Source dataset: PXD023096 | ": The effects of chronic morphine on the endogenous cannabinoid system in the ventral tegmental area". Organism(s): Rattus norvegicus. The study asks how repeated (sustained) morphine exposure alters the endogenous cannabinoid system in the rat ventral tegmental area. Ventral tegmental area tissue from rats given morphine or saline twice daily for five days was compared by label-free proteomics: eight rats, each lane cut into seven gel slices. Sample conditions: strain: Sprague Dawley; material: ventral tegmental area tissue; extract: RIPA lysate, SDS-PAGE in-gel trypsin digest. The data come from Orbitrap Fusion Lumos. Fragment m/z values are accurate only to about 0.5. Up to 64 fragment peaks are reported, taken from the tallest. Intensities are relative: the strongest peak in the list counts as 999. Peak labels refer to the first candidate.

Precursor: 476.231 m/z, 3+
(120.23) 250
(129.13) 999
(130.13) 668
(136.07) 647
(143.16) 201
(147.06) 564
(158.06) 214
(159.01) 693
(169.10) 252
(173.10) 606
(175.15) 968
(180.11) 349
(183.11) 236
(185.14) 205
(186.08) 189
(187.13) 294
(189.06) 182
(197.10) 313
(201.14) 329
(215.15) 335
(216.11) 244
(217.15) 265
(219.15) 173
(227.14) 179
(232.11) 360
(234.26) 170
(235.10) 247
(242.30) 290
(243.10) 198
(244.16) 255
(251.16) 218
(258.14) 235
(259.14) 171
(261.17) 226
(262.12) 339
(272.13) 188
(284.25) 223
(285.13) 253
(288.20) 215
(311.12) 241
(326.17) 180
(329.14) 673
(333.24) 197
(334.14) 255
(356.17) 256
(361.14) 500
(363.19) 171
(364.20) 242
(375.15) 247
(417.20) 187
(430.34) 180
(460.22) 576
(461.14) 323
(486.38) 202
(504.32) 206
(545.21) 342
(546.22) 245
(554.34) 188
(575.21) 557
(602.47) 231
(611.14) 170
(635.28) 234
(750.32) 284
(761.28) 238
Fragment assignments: {"imm Y": 136.07, "a2 or y1-NH3": 158.06, "imm W": 159.01, "b2-NH3": 169.10, "y1": 175.15, "a3": 215.15, "y2": 232.11, "b6++": 334.14, "b4": 356.17, "y3": 361.14, "y4": 460.22, "y5": 575.21, "y6": 761.28}
Call: GKGIYM[Oxidation]WDVEGR
Confidence: very high
Mods: oxidation on M6
Calculated mass: 1425.6711 Da
Protein match: Ornithine aminotransferase, mitochondrial (Oat, P04182)
Location: 65-76
Precursor neutral mass: 1425.671 Da